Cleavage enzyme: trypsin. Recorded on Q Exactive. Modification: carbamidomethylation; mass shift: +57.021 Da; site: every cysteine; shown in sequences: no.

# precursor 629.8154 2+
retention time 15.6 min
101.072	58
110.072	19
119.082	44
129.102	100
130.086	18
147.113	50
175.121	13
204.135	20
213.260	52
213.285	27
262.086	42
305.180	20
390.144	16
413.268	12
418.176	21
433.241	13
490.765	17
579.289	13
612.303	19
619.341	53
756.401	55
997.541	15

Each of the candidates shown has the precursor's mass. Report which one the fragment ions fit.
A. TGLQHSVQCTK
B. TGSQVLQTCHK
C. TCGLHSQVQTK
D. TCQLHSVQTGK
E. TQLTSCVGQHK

Answer: D
Series b and y, matched ions: 2 for A, 2 for B, 4 for C, 10 for D and 2 for E.

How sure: secure
Peak identities: imm Q (101.072), imm H (110.072), y1-H2O (129.102), y1-NH3 (130.086), y1 (147.113), y2 (204.135), b2 (262.086), y3 (305.180), b3 (390.144), y4 (433.241), y9-NH3++ (490.765), y10++ (579.289), y6 (619.341), y7 (756.401), y9 (997.541)